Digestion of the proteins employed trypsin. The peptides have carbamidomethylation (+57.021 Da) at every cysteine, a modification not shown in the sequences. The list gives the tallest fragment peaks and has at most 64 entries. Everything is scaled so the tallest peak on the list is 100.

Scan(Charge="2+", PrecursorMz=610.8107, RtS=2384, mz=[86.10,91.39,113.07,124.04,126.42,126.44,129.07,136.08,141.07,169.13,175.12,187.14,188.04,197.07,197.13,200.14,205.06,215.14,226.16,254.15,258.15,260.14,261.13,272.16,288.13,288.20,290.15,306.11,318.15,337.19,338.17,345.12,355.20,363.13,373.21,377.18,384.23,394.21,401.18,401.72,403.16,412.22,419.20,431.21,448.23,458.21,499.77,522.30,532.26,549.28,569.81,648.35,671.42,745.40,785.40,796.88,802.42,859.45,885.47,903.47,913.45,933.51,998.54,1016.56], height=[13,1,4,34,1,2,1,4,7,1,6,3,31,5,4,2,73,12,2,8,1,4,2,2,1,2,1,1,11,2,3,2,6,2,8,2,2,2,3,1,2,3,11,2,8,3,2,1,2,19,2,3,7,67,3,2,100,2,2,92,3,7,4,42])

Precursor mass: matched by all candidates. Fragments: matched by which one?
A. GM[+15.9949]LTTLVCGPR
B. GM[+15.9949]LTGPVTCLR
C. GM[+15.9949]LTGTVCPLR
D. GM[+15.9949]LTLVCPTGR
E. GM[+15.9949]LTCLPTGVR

GM[+15.9949]LTGPVTCLR, candidate B.

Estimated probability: 99%
Peak labels: y1 175.12, y2 288.20, y3 448.23, y4 549.28, y5 648.35, y6 745.40, y6(2+) 373.21, y7 802.42, y7(2+) 401.72, y8 903.47, y9 1016.56, b2 205.06, b3 318.15, b4 419.20, y3-NH3 431.21, y4-NH3 532.26, y7-NH3 785.40, y8-H2O 885.47, y9-H2O 998.54, y9-H2O(2+) 499.77, b2-CH4SO 141.07, b3-CH4SO 254.15, b4-CH4SO 355.20, b4-H2O 401.18, b5-CH4SO 412.22, b5-H2O 458.21, a3 290.15, PV-CO internal 169.13, LT-CO internal 187.14, PV internal 197.13, LT internal 215.14, M[+15.9949]L internal 261.13, LTG internal 272.16, Imm-L/I 86.10